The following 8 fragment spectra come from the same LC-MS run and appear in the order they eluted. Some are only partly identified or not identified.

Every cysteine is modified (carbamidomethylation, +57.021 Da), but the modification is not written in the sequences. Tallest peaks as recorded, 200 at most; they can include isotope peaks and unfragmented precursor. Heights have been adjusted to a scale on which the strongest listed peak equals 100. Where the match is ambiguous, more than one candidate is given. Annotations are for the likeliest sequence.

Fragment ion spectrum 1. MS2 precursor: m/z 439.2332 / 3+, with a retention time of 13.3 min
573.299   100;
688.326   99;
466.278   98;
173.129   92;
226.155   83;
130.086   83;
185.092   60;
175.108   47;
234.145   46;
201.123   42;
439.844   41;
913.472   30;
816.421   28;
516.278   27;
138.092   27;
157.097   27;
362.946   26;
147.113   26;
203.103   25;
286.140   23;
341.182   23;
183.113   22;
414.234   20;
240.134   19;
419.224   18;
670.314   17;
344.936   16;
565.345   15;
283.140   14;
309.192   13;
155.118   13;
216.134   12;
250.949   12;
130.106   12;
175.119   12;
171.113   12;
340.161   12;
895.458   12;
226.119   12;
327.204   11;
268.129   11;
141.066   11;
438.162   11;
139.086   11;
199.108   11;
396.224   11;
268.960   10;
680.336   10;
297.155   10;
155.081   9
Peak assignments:
130.086: y1-NH3
147.113: y1
171.113: b2
199.108: y3++
216.134: y2-H2O
234.145: y2
268.129: b3-NH3
297.155: y5-NH3++
516.278: y9++
573.299: y10++
Candidates, best first:
#1 AVNAHVNRGYSK (60%)

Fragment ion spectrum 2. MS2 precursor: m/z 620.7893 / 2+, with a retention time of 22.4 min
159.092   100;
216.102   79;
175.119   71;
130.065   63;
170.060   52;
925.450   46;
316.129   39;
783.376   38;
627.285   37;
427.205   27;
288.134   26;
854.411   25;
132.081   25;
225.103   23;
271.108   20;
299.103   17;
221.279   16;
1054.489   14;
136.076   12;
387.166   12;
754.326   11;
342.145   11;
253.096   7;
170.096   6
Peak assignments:
159.092: immonium W
175.119: y1
288.134: a2
316.129: b2
387.166: b3
427.205: y3
627.285: y5
783.376: y7
854.411: y8
925.450: y9
1054.489: y10
Candidates, best first:
#1 WEAAGVAEHDR (99%)
PTMs: none | Intensity explained: 56% | Order taken from the database: G5-V6, A7-E8, H9-D10

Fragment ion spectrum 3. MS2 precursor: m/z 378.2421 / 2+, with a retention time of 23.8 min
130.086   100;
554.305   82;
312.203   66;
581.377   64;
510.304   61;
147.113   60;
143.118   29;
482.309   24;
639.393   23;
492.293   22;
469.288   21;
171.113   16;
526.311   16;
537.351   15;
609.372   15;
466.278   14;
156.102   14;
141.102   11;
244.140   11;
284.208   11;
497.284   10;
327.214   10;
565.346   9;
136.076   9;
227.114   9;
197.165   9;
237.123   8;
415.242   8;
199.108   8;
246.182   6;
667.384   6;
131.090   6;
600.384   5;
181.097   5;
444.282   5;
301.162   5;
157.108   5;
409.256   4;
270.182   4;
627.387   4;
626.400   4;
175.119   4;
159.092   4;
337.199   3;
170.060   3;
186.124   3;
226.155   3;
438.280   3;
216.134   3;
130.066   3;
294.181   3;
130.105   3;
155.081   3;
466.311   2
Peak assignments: none made
Candidates, best first: not identified

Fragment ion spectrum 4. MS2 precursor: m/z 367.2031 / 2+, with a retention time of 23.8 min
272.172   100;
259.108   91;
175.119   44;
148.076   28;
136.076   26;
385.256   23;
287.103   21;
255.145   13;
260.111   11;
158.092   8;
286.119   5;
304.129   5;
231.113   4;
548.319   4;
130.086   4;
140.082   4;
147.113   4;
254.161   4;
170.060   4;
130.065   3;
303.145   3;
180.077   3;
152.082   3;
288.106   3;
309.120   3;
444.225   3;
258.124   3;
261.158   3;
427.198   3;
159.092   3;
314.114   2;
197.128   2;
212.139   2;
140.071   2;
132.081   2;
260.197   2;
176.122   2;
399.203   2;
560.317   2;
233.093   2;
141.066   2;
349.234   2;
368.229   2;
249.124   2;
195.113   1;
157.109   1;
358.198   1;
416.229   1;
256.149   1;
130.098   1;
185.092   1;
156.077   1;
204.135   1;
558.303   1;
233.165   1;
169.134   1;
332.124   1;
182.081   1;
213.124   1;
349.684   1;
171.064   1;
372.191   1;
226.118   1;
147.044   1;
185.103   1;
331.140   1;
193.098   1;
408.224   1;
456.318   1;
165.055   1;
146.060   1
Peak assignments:
157.109: y1-H2O
158.092: y1-NH3
175.119: y1
176.122: y1 iso1
233.165: a2
254.161: y2-H2O
255.145: y2-NH3
256.149: y2-NH3 iso1
261.158: b2
272.172: y2
358.198: precursor-H2O++
399.203: y4-NH3
416.229: y4
444.225: b5-H2O
Candidates, best first:
#1 FLGSGPR (35%)

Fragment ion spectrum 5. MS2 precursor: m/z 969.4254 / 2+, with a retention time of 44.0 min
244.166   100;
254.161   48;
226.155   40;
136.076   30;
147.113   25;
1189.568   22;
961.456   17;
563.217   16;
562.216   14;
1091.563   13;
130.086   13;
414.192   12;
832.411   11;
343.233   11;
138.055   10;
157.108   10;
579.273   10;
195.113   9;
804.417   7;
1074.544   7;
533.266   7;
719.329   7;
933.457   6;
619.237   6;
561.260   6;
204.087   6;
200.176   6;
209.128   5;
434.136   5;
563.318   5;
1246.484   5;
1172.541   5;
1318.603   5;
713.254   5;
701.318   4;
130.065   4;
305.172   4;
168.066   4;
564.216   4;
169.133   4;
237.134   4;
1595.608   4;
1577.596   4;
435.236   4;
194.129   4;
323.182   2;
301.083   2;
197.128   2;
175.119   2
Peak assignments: none made
Candidates, best first: no reliable match

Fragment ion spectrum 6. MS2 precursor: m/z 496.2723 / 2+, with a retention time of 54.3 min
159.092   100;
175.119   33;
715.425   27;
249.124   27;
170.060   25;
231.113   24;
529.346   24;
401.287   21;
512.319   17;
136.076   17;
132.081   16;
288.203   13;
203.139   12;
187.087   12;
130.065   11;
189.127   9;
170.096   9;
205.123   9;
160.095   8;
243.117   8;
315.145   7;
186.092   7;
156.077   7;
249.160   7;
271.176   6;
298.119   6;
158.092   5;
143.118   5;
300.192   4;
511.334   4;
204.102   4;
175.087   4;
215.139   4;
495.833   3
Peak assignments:
158.092: y1-NH3
159.092: immonium W
160.095: immonium W iso1
175.119: y1
249.124: a2
271.176: y2-NH3
288.203: y2
315.145: WQ internal
401.287: y3
511.334: y4-H2O
512.319: y4-NH3
529.346: y4
715.425: y5
Candidates, best first:
#1 EFWQLLR (95%)
PTMs: none | Intensity explained: 59% | Order taken from the database: E1-F2

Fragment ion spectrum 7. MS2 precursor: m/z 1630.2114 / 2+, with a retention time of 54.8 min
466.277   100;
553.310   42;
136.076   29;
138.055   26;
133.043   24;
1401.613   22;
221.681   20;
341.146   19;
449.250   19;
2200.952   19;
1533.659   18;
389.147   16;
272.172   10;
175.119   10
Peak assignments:
133.043: immonium C(cam)
136.076: immonium Y
175.119: y1
272.172: y2
341.146: PDQ internal
389.147: b3
449.250: y4-NH3
466.277: y4
553.310: y5
1401.613: y12
Candidates, best first:
#1 VECYSGYSLPDQQSLMTCTENGWSPPPR (90%)
PTMs: only the fixed ones | Intensity explained: 78% | Order taken from the database: V1-C3, Y4-M16, T17-W23

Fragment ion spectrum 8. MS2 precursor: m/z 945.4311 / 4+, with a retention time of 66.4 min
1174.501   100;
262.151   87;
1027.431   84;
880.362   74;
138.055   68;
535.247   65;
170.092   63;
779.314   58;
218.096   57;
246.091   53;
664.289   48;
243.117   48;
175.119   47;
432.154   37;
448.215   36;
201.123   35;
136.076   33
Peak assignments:
175.119: y1
201.123: IS internal
218.096: a2
246.091: b2
262.151: y2
432.154: b4
448.215: y4
535.247: y5
664.289: y6
779.314: y7
880.362: y8
1027.431: y9
1174.501: y10
Candidates, best first:
#1 NMGEFCGTQRPTDLDISGNAVDLLFFTDESGESR (90%)
PTMs: only the fixed ones | Intensity explained: 79% | Order taken from the database: N1-M2, G3-E4, F5-L24, G31-E32

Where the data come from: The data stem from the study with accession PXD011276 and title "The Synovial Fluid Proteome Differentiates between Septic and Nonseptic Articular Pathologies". In terms of species, the sample is from Equus caballus. Sample conditions: material: synovial fluid; health: osteoarthritis; extract: ProteoMiner low-abundance protein enrichment, on-bead tryptic digest. Enzyme: trypsin. Instrument = Q Exactive.